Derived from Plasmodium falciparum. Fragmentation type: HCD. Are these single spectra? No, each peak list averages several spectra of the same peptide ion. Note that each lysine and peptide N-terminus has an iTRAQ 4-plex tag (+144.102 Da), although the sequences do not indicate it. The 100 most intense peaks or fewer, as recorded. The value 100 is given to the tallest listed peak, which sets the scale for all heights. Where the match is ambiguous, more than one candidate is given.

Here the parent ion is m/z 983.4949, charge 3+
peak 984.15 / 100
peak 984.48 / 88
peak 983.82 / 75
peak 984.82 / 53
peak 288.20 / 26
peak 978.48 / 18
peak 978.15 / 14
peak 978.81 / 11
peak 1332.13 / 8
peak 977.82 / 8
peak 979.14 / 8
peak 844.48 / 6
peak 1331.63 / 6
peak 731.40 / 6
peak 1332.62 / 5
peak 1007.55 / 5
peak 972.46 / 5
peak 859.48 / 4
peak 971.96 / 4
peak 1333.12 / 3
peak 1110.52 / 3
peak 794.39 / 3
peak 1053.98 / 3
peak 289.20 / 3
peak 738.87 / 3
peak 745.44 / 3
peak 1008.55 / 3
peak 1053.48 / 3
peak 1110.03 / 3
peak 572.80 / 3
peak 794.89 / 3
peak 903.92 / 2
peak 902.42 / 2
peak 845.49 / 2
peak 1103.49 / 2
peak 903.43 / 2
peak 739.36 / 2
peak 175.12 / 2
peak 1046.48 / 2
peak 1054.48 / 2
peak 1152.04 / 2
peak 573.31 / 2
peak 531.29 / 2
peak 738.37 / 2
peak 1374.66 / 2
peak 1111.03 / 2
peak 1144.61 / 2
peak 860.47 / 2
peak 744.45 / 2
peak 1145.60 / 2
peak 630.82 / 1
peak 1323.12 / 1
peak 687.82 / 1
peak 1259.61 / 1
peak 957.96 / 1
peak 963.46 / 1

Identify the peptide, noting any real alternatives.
{"KNVNNSSNTNNVDDHYITVQDIR": "very high"}

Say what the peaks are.
175.12 y1, 288.20 y2, 289.20 y2 M+1, 531.29 y4, 572.80 y9^2+, 573.31 y9^2+ M+1, 687.82 y11^2+, 731.40 y6, 738.37 b11^2+, 738.87 b11^2+ M+1, 739.36 b11^2+ M+2, 744.45 b4, 794.39 y13^2+, 794.89 y13^2+ M+1, 844.48 y7, 845.49 y7 M+1, 977.82 parent-NH3^3+, 978.15 parent-NH3^3+ M+1, 978.48 parent-NH3^3+ M+2, 978.81 parent-NH3^3+ M+3, 1007.55 y8, 1008.55 y8 M+1, 1144.61 y9, 1145.60 y9 M+1, 1259.61 y10, 1374.66 y11

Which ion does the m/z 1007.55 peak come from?
m/z 1007.55 is identified as y8, representing the last 8 residues (YITVQDIR), charge 1+.

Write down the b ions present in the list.
b4 and b11.